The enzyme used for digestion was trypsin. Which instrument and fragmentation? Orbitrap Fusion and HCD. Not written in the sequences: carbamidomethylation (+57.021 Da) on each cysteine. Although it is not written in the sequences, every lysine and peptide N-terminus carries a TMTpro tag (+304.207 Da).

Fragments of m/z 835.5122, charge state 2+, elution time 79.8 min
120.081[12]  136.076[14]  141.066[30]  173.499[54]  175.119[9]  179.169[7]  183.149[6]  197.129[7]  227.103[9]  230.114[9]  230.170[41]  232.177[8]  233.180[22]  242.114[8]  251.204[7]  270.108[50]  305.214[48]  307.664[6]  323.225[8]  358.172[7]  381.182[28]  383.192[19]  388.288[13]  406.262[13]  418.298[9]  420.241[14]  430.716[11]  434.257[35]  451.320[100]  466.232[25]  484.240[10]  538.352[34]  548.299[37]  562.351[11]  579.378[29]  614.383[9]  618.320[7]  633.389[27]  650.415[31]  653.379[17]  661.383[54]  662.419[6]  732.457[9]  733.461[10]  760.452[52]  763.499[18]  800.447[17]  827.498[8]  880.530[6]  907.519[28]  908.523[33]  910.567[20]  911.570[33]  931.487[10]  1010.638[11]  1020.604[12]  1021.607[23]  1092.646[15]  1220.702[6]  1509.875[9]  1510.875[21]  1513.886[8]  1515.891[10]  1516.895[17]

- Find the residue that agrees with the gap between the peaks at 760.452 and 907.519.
  The gap comes to 147.067. The residue that fits is phenylalanine (F), residue mass 147.068.

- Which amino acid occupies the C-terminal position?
  K, lysine.

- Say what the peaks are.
  F immonium 120.081 | tag ion 305.214 | a1 406.262 | b1 434.257 | y1 451.320 | b2 548.299 | y2-NH3 562.351 | y2 579.378 | a3 633.389 | y3 650.415 | b3 661.383 | a4 732.457 | b4 760.452 | y4 763.499 | b5 907.519 | y5 910.567 | b6 1020.604

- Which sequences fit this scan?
  ENLVFLAQK (secure)